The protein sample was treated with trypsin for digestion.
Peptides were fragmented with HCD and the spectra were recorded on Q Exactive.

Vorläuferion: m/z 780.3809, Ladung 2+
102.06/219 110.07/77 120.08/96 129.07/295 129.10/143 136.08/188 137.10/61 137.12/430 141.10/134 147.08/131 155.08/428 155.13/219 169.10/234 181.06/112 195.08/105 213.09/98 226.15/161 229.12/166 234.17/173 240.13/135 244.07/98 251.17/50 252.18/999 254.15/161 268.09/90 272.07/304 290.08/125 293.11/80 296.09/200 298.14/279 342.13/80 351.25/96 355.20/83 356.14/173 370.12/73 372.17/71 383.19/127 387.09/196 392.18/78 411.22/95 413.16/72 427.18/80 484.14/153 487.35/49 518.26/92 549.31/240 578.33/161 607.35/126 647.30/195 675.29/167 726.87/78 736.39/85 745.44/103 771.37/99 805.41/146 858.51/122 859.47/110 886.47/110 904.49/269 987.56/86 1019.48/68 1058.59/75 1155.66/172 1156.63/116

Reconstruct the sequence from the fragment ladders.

The 2+ precursor ion, m/z 780.3809, has neutral mass 1558.747 Da.

y ladder (C-terminus first), start = water + proton (19.018):
y1 155.13: +136.11 = K(+8.01)
y2 252.18: +97.05 = P
y3 351.25: +99.07 = V
y4 487.35: +136.10 = K(+8.01)
y6 745.44: +258.09 = possibly E + E
y7 858.51: +113.07 = L/I
y8 987.56: +129.05 = E
y9 1058.59: +71.03 = A
y10 1155.66: +97.07 = P
Last y -> MH+ (whole peptide): 404.09 = a gap of unknown composition

Combined: [gap 404.09]PAEL[gap 258.09]K(+8)VPK(+8). These steps give only the mass of each gap. L is written for L/I.

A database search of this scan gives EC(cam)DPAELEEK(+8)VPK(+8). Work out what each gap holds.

404.09: EC(cam)D, 404.100 by calculation
258.09: EE, 258.085 by calculation
Calculated mass 1558.752 Da; observed 1558.747 Da.

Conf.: 99%
Assignments:
ion	m/z
a1	102.06
y1-H2O	137.12
y1	155.13
y2-H2O	234.17
y2	252.18
b2-H2O	272.07
b2	290.08
internal PAE	298.14
y3	351.25
internal ELE	372.17
b3-H2O	387.09
internal PAEL	411.22
b4-H2O	484.14
y4	487.35
y10++	578.33
y6	745.44
p-H2O++	771.37
y7	858.51
y8	987.56
y9	1058.59
y10	1155.66